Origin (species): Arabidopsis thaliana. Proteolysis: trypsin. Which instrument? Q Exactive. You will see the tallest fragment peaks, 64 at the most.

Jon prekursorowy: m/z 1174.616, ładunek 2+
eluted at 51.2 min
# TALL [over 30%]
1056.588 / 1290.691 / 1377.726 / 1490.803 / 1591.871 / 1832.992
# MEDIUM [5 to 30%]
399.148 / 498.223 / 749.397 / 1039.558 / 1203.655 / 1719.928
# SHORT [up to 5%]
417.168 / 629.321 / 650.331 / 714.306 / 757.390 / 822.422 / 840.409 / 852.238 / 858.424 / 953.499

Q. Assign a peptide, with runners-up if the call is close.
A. DVDSVLQTLSSFPPIVFAGEAR (very high, 99%)

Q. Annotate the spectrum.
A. 399.148 (b4-H2O); 417.168 (b4); 498.223 (b5-H2O); 629.321 (b6); 650.331 (y6); 749.397 (y7); 840.409 (b8-H2O); 858.424 (b8); 953.499 (b9-H2O); 1039.558 (y10-NH3); 1056.588 (y10); 1203.655 (y11); 1290.691 (y12); 1377.726 (y13); 1490.803 (y14); 1591.871 (y15); 1719.928 (y16); 1832.992 (y17)